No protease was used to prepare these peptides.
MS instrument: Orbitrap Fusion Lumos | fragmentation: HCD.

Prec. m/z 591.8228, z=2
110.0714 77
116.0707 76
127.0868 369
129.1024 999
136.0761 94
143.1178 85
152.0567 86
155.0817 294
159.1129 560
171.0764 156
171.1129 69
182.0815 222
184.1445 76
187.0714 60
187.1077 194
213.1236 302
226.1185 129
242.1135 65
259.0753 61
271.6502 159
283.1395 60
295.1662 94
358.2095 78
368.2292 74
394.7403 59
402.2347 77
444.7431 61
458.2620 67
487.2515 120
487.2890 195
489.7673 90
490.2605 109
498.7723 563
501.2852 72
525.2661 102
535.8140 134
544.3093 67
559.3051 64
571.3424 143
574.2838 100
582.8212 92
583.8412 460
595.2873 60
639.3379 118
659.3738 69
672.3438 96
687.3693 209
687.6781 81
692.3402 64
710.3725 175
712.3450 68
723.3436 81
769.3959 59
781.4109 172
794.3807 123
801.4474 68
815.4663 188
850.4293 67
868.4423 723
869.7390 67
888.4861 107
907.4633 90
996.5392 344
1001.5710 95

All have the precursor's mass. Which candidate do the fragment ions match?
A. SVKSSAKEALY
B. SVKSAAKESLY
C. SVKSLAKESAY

The answer is SVKSAAKESLY, option B. Matched b and y fragment ions: 12 for A, 16 for B and 9 for C.

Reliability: 0.99
Matched peaks:
mz,ion
136.08,imm Y
159.11,a2
182.08,y1
187.11,b2
295.17,y2
358.21,int(KSAA)
402.23,b4
444.74,b9^2+
458.26,int(KESL)
489.77,y9-H2O^2+
490.26,y9-NH3^2+
498.77,y9^2+
501.29,b10^2+
544.31,b6
582.82,precursor-H2O^2+
639.34,y5
710.37,y6
781.41,y7
801.45,b8
850.43,y8-H2O
868.44,y8
888.49,b9
996.54,y9
1001.57,b10